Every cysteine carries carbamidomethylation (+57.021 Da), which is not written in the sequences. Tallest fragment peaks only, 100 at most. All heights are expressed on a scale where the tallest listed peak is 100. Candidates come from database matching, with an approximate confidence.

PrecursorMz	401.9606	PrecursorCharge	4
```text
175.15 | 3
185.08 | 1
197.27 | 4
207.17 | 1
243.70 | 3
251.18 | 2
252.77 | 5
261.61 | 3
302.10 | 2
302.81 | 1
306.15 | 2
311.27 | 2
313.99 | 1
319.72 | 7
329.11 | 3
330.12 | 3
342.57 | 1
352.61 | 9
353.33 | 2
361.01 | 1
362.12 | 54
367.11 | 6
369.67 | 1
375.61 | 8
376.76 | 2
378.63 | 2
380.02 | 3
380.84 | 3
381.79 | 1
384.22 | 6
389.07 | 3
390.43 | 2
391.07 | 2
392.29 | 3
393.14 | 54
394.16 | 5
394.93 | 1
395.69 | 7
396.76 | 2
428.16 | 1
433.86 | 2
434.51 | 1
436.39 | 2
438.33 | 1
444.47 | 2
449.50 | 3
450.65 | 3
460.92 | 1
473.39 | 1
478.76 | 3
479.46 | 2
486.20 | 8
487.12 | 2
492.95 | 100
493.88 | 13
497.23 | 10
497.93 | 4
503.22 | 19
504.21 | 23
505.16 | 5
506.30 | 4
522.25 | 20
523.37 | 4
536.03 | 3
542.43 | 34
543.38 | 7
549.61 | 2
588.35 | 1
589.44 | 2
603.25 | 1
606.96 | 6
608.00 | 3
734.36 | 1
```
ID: LHKPHEEIVESMR [confident]
Theoretical neutral mass: 1603.8141 Da
Precursor error: -0.5 ppm
Share of listed intensity explained: 60%
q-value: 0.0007
Measured neutral mass: 1603.813 Da
What each peak is: y1 = 175.15, y2 = 306.15, b9 3+ or b3-NH3 = 362.12, y3 = 393.14, y3 iso1 = 394.16, b8 2+ = 492.95, y8 2+ = 497.23, y4-H2O = 504.21, y4 = 522.25, y4 iso1 = 523.37, b9 2+ = 542.43

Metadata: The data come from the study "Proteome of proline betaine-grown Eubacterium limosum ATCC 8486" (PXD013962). Sample from Eubacterium limosum. Recorded for this sample: strain: ATCC 8486; material: cells; medium: defined medium with 50 mM proline betaine; treatment: growth substrate proline betaine. The protein sample was treated with trypsin for digestion. Acquired on Orbitrap Fusion. Fragment masses are of low resolution, good to about 0.5 m/z.